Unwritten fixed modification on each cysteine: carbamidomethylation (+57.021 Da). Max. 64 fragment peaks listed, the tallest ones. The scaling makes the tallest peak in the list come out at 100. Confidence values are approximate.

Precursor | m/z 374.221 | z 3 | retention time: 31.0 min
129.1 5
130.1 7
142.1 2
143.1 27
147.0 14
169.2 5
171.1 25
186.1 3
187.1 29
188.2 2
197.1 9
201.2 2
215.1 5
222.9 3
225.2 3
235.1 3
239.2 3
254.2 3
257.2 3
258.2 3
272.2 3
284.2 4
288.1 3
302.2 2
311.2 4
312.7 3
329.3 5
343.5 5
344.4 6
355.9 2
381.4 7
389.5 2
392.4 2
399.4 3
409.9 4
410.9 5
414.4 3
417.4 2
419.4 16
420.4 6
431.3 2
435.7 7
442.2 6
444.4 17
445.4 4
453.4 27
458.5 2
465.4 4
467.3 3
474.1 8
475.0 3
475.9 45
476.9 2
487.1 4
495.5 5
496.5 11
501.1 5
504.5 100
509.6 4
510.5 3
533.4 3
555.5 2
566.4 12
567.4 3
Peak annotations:
ion	m/z
y1+	147.0
y5+	566.4
y9++	475.9
y10++	504.5
b2+	171.1
b5+	442.2
a2+	143.1
b9++ or y8++	419.4
y5+ M+1	567.4
Peptide call: LGISALGKPHQ, confident
Modified residues: none
Theoretical neutral mass: 1119.6400 Da
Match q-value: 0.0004
Neutral mass: 1119.641 Da
Stretches of unproven order: I3-A5, G7-H10

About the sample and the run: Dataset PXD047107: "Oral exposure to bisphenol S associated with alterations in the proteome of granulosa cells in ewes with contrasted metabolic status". Source organism: Ovis aries. Sample conditions: strain: Ile-de-France; material: granulosa cells from preovulatory follicles; fraction: gel band 4. The peptides result from digestion with trypsin. The instrument used was LTQ Orbitrap Velos. Fragments were measured at unit resolution, so match them within 0.5 m/z.